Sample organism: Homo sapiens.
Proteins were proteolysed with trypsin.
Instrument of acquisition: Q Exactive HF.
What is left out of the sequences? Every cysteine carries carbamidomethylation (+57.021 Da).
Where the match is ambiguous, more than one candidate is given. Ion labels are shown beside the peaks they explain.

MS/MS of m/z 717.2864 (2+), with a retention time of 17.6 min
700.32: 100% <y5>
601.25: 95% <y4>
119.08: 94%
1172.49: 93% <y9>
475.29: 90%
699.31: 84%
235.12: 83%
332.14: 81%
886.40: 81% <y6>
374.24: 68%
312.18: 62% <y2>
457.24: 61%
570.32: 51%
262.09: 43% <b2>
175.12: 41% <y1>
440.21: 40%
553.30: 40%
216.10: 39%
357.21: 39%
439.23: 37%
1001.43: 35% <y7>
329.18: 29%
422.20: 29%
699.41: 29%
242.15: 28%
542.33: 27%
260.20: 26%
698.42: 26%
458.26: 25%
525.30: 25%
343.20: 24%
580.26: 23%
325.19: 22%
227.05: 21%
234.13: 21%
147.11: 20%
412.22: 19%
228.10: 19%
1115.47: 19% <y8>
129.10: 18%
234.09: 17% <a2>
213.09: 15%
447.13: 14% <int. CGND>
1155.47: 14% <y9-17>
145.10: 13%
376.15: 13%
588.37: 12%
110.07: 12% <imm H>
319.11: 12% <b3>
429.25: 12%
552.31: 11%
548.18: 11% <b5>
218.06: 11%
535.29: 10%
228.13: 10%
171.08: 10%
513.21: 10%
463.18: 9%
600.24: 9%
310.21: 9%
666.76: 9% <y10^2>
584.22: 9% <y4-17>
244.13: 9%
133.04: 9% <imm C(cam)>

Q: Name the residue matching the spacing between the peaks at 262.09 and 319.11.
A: The distance between the peaks is 57.02, which fits the residue mass of glycine (G), 57.02.

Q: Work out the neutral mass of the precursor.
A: By the relation M = (m/z − 1.00728) × 2, M is 1432.558 Da.

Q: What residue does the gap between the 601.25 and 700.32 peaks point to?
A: They sit 99.07 apart, and that matches valine (V) (residue mass 99.07).

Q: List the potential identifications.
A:
1. TCGNDWVCEHR 0.99

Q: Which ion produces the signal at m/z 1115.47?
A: Peak at m/z 1115.47, assigned y8: the last 8 residues (NDWVCEHR), charge 1+.

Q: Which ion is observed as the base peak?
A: m/z 700.32 corresponds to y5, i.e. the last 5 residues (VCEHR), charge 1+.

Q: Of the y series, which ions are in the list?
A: y1, y2, y4, y5, y6, y7, y8, y9 and y10.

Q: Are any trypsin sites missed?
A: Count: 0.